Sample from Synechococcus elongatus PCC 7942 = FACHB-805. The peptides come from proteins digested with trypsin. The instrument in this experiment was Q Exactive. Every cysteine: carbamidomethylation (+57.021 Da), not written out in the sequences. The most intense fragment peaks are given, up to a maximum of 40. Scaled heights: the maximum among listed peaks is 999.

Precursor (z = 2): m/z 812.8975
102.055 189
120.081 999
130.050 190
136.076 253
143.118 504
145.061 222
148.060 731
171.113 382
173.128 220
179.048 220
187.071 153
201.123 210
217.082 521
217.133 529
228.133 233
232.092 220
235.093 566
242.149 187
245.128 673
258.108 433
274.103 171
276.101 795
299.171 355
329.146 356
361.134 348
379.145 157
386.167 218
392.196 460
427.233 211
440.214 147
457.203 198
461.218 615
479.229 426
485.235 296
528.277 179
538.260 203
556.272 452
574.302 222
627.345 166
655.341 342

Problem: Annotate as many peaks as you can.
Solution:
148.06: y1 +E
235.09: y2 +S
379.15: y4 +SG
171.11: b2 +AV
242.15: b3 +A
299.17: b4 +G
556.27: b7 +EAG
655.34: b8 +V
130.05: y1-18
217.08: y2-18
274.10: y3-18
361.13: y4-18
538.26: b7-18
143.12: a2
528.28: a7
627.35: a8
145.06: int SG
173.13: int SI-28
187.07: int GE
201.12: int SI
217.13: int PF-28
228.13: int VAG
232.09: int SGS
245.13: int PF
258.11: int AGE
329.15: int AGEA
392.20: int PFF
479.23: int PFFS
102.06: imm E
120.08: imm F

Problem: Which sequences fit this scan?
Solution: AVAGEAGVPFFSISGSE [98%]

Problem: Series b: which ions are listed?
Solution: b2, b3, b4, b7 and b8.